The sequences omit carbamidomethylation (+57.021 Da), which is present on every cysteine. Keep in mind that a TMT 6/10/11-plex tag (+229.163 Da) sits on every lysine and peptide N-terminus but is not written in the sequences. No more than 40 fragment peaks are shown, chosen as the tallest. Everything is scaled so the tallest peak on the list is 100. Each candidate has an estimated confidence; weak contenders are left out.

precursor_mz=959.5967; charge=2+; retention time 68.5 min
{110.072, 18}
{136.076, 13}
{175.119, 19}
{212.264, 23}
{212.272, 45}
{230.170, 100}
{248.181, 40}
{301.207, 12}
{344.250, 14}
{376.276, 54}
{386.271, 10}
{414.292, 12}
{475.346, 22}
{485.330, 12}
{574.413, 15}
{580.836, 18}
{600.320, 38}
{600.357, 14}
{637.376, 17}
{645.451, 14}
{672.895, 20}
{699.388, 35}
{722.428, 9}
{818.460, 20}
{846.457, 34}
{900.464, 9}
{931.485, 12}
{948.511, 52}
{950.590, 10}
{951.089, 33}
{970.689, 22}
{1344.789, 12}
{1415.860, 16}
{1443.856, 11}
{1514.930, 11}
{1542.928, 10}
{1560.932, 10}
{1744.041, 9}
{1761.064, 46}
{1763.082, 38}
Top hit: RYAGVGDVIIAVVK, confident
Formula: C83[13C]8H154N20[15N]2O22
Theoretical neutral mass: 1917.1817 Da
Mass error: -1.5 ppm
Intensity explained: 52%
Bonds covered: 7 of 13
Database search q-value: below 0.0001
Protein's organism: Synechococcus elongatus
Ions assigned:
136.076,imm. Y
230.170,cleaved tag
376.276,y(1)
386.271,b(1)
475.346,y(2)
574.413,y(3)
580.836,b(9)^2
637.376,b(10)^2
645.451,y(4)
672.895,b(11)^2
722.428,b(12)^2
931.485,b(7)-NH3
948.511,b(7)
950.590,parent-H2O^2
951.089,parent-NH3^2
970.689,y(7)
1344.789,b(11)
1415.860,a(12)
1443.856,b(12)
1514.930,y(13)-H2O
1542.928,b(13)

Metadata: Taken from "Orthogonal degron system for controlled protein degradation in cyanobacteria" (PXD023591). Species: Synechococcus elongatus PCC 7942 = FACHB-805. Sample conditions: strain: PCC 7942; method: TMT labelling, nanoLC-MS/MS Q Exactive HF-X, HCD DDA; mixed conditions: uninduced, 2 h induced, 4 h induced degron system (3 replicates each). Peptides were generated by digestion with trypsin.